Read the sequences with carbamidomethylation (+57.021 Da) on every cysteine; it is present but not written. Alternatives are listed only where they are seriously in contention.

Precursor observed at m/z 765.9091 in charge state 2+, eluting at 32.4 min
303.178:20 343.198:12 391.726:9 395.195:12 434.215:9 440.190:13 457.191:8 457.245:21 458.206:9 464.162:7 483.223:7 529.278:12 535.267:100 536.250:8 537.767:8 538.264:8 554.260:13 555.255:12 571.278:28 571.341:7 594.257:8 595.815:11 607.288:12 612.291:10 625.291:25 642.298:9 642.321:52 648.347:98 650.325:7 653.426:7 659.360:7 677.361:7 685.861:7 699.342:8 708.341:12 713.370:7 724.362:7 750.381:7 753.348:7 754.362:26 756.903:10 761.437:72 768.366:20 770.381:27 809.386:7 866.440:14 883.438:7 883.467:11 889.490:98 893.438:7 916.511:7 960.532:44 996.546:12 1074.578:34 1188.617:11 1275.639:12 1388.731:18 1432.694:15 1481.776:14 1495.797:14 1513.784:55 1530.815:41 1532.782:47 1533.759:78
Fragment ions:
303.178 y3 +GAR
434.215 y4 +M
535.267 y5 +T
648.347 y6 +I
761.437 y7 +I
889.490 y8 +Q
960.532 y9 +A
1074.578 y10 +N
1188.617 y11 +N
1275.639 y12 +S
1388.731 y13 +L
343.198 b4
457.245 b5 +N
571.278 b6 +N
642.321 b7 +A
770.381 b8 +Q
883.467 b9 +I
996.546 b10 +I
529.278 y10-NH3 2+
685.861 y13-H2O 2+
554.260 b6-NH3
625.291 b7-NH3
753.348 b8-NH3
866.440 b9-NH3
756.903 p-H2O 2+
1530.815 p
Best match: AALSNNAQIITMGAR (0.99)
Molecular formula: C63H111N21O21S
Calculated monoisotopic mass: 1529.7984 Da
Precursor error: +3.4 ppm
Share of listed intensity explained: 61%
Bonds covered: 11 of 14
Order taken from the database: G13-R15

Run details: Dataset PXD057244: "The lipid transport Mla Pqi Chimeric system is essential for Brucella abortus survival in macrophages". Species: Brucella abortus. Recorded for this sample: material: cell lysate; extract: Strep-tag affinity pull-down of MpcA (MagStrep XT beads). Protease used: trypsin. What were the spectra measured on? timsTOF Pro.